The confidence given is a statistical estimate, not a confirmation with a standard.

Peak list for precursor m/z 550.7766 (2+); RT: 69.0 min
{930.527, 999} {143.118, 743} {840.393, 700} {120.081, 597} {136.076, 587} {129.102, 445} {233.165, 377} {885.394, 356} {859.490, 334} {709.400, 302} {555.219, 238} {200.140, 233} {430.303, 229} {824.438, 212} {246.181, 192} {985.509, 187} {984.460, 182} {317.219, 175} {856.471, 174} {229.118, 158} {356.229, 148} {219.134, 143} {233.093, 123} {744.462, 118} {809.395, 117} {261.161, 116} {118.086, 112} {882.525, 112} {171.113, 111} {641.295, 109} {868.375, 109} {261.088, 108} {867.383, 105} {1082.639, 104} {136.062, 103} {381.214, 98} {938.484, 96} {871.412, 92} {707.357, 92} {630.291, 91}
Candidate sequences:
  FLAQMEAKY	probable, 90%
Mods: none
Chemical formula: C51H77N11O14S
Monoisotopic mass: 1099.5372 Da
Error: +1.3 ppm
Intensity explained: 27%
Observed mass: 1099.539 Da
Residues whose order the peaks leave open: F1-L2, A3-Q4, M5-E6, A7-Y9
Peaks accounted for:
imm(F): 120.081
imm(Y): 136.076
a2: 233.165
b2: 261.161
y3: 381.214
y5: 641.295
y7: 840.393
Looks chimeric with: GLADNTVIAKV, 2+, precursor 550.82. Ions: y1 118.086, b2 171.113, y2 246.181, y3 317.219, y4 430.303, y7 744.462, y8 859.490, y9 930.527

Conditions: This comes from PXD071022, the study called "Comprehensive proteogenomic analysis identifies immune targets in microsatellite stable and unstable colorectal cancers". Organism of origin: Homo sapiens. The sample: material: primary tumor tissue (colon); clinical group: colorectal adenocarcinoma; extract: HLA class I peptides (W6/32 immunoprecipitation). Measurement was carried out with no protease digestion. MS used: Orbitrap Ascend.